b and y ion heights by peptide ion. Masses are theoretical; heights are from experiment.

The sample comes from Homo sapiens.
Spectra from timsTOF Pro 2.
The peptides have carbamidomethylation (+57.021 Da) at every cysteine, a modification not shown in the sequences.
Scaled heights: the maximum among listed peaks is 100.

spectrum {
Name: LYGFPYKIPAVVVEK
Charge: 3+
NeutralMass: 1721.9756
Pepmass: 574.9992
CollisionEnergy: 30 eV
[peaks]
[277.15:34] [b2]
[334.18:9] [b3]
[371.23:38] [y7++]
[375.22:34] [y3]
[435.23:47] [b7++]
[474.29:41] [y4]
[491.82:53] [y9++]
[540.30:35] [b9++]
[573.35:41] [y10++]
[573.36:39] [y5]
[575.82:24] [b10++]
[578.30:24] [b5]
[621.88:94] [y11++]
[644.40:24] [y6]
[695.41:42] [y12++]
[723.92:100] [y13++]
[724.42:55] [b13++]
[741.36:7] [b6]
[741.45:80] [y7]
[805.45:90] [y14++]
[854.53:38] [y8]
[869.46:54] [b7]
[982.54:17] [b8]
[982.63:32] [y9]
[1145.69:28] [y10]
[1150.63:3] [b10]
[1242.75:22] [y11]
}

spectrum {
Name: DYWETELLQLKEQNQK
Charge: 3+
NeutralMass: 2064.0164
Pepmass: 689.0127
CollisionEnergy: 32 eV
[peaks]
[279.10:60] [b2]
[389.21:45] [y3]
[465.18:40] [b3]
[508.28:33] [y8++]
[594.22:37] [b4]
[646.32:57] [y5]
[685.89:100] [y11++]
[695.27:99] [b5]
[736.41:59] [y12++]
[774.41:47] [y6]
[800.93:83] [y13++]
[887.49:51] [y7]
[893.97:83] [y14++]
[1128.64:23] [y9]
}

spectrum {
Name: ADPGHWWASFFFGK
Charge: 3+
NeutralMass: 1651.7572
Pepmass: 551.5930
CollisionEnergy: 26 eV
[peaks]
[351.20:31] [y3]
[495.25:58] [y8++]
[498.27:59] [y4]
[645.34:43] [y5]
[656.82:100] [y10++]
[664.28:18] [b6]
[685.33:32] [y11++]
[732.37:5] [y6]
[733.85:64] [y12++]
[803.41:52] [y7]
[921.40:35] [b8]
[989.49:45] [y8]
[1175.57:21] [y9]
}

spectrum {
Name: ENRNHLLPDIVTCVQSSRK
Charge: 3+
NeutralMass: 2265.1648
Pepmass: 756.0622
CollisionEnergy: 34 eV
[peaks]
[382.69:96] [b6++]
[439.24:77] [b7++]
[477.28:45] [y4]
[483.25:51] [y8++]
[514.24:66] [b4]
[532.78:93] [y9++]
[545.28:87] [b9++]
[589.32:100] [y10++]
[601.82:69] [b10++]
[605.34:62] [y5]
[651.30:47] [b5]
[651.35:64] [b11++]
[695.36:71] [y12++]
[704.40:43] [y6]
[751.90:57] [y13++]
[764.38:52] [b6]
[808.45:72] [y14++]
[864.44:93] [y7]
[877.46:51] [b7]
[895.45:78] [b15++]
[934.00:26] [y16++]
[965.48:54] [y8]
[1060.54:48] [b18++]
[1064.55:25] [y9]
[1202.63:42] [b10]
[1389.72:42] [y12]
}

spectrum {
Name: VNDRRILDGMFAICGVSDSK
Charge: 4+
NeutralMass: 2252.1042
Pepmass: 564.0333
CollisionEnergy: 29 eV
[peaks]
[321.18:63] [b5++]
[349.17:44] [y3]
[376.67:62] [y7++]
[433.21:59] [y8++]
[436.20:48] [y4]
[485.25:34] [b4]
[491.78:56] [b8++]
[520.29:49] [b9++]
[535.27:25] [y5]
[585.81:44] [b10++]
[592.29:69] [y6]
[659.34:62] [b11++]
[694.86:79] [b12++]
[751.40:40] [b13++]
[752.32:100] [y7]
[865.41:29] [y8]
[936.45:33] [y9]
[982.54:24] [b8]
}